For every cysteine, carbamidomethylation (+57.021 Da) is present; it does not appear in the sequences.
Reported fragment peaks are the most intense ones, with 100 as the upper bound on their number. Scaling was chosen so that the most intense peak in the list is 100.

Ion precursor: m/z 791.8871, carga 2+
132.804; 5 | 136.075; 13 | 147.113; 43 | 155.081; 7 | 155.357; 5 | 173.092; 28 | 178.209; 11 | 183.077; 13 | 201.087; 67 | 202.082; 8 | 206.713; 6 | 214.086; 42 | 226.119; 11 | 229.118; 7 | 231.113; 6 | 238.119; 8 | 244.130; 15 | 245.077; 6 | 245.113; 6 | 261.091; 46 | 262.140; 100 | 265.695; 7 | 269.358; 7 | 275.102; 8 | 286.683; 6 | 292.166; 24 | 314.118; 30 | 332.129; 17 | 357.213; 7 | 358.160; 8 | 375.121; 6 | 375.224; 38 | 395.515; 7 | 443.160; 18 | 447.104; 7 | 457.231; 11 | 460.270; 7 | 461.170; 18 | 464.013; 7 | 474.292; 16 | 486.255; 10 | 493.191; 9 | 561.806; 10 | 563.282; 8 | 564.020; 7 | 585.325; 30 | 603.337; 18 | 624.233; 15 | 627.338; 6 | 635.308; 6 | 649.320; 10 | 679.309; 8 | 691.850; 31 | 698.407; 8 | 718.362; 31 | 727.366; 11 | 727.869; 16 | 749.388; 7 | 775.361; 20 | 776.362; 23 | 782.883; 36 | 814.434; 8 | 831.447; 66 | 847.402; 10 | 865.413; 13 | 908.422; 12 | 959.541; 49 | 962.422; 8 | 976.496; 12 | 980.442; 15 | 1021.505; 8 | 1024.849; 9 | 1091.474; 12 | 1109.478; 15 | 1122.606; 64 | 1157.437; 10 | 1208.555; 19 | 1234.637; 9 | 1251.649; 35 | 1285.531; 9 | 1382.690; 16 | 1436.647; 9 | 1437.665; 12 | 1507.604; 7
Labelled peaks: 136.075 = imm. Y; 147.113 = y1; 173.092 = a2; 183.077 = b2-18; 201.087 = b2; 229.118 = internal ID; 244.130 = y2-18; 245.077 = internal DE; 245.113 = y2-17; 261.091 = internal ME; 262.140 = y2; 292.166 = internal YK; 314.118 = b3-18; 332.129 = b3; 357.213 = y3-18; 358.160 = internal IDE; 375.224 = y3; 443.160 = b4-18; 457.231 = internal IDEV; 461.170 = b4; 474.292 = y4; 486.255 = internal KIDE; 561.806 = y9^2; 585.325 = y5-18; 603.337 = y5; 624.233 = b5; 691.850 = y11^2; 718.362 = y6; 727.366 = y12^2; 727.869 = y12^2 M+1; 782.883 = precursor-18^2; 831.447 = y7; 847.402 = b7-18; 865.413 = b7; 959.541 = y8; 962.422 = b8-18; 980.442 = b8; 1091.474 = b9-18; 1109.478 = b9; 1122.606 = y9; 1208.555 = b10; 1251.649 = y10; 1382.690 = y11
Best match: EAMEYKIDEVLDK (prob. 0.99)
Molecular formula: C69H111N15O25S
Bond coverage: 12 of 12
Source protein: Cell division ATP-binding protein FtsE (Fjoh_2245, A5FHQ2)
Protein's organism: Flavobacterium johnsoniae
Neutral mass: 1581.760 Da

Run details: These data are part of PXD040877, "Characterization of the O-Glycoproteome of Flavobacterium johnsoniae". The sample originates from Flavobacterium johnsoniae UW101. Sample details: strain: UW101; extract: SDS-PAGE gel bands, trypsin digest. The digestion used trypsin. Mass spectrometer used: Orbitrap Fusion Lumos.